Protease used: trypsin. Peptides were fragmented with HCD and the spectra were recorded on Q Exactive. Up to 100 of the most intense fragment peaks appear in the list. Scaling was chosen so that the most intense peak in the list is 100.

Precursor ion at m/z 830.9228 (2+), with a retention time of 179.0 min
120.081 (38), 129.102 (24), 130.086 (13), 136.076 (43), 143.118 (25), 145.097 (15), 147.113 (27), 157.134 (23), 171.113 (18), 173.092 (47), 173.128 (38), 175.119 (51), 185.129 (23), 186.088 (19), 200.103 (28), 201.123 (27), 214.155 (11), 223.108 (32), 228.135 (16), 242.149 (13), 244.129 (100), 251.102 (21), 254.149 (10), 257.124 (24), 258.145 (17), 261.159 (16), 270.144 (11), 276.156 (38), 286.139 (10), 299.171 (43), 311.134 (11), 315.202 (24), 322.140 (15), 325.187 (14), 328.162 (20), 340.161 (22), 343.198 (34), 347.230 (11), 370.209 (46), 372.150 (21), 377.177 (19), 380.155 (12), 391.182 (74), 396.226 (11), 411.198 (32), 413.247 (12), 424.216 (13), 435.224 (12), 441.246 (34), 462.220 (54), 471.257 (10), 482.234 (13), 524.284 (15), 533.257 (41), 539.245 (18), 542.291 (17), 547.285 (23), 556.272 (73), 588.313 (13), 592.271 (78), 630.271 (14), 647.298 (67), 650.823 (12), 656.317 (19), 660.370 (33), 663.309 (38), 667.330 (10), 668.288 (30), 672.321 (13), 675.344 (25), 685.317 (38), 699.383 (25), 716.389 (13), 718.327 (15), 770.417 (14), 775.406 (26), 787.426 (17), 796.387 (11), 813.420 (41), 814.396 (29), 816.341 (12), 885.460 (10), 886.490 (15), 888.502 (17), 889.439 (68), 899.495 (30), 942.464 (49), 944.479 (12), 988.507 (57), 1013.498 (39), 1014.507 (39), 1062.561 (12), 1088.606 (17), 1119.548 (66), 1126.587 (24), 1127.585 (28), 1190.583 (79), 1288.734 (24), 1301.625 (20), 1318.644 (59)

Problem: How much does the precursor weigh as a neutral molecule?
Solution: Subtract 1.00728 from the m/z and multiply the result by 2: 1659.831 Da.

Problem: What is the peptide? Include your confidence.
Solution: TAAVQAMVNDLGLSDR
P(correct): 99%

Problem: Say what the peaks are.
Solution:
175.119,y1
377.177,y3
547.285,y5
660.370,y6
889.439,y8
988.507,y9
1119.548,y10
1190.583,y11
1318.644,y12
173.092,b2
244.129,b3
343.198,b4
471.257,b5
542.291,b6
1301.625,y12-NH3
650.823,y12-H2O++
325.187,b4-H2O
524.284,b6-H2O
145.097,a2
315.202,a4
242.149,internal AAV
258.145,internal GLS
286.139,internal DLG
299.171,internal AVQ
370.209,internal AAVQ

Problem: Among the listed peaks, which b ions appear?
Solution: b2, b3, b4, b5 and b6.

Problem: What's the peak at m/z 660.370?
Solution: m/z: 660.370 | Ion: y6 | Description: the last 6 residues (LGLSDR), charge 1+

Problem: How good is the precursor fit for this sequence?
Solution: With a calculated m/z of 830.9198, the error comes to +3.6 ppm.